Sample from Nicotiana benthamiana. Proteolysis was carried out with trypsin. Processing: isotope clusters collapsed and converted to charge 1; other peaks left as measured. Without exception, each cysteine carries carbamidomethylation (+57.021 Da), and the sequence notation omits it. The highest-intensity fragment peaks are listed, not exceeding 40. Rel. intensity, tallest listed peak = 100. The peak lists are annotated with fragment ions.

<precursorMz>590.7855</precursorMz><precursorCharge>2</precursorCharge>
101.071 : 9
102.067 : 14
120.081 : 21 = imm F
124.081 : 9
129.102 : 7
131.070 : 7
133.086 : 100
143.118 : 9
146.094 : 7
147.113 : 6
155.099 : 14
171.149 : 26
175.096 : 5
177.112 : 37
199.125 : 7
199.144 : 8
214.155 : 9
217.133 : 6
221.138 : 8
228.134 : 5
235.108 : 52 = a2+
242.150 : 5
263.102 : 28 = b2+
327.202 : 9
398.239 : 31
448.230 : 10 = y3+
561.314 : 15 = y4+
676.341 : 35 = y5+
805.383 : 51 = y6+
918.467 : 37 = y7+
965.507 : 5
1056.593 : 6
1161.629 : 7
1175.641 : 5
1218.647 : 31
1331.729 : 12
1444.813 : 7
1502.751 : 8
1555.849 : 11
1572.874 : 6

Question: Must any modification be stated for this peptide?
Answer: No, nothing to report.

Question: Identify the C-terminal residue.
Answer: Arginine (R).

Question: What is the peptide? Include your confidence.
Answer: DFLEDLWSR, probability 99%

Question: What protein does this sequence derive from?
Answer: Nuclear cap-binding protein subunit 1 (LOC104220669, A0A1U7VU43, Nicotiana sylvestris), residues 216 to 224; number of other genes with the same peptide: 2.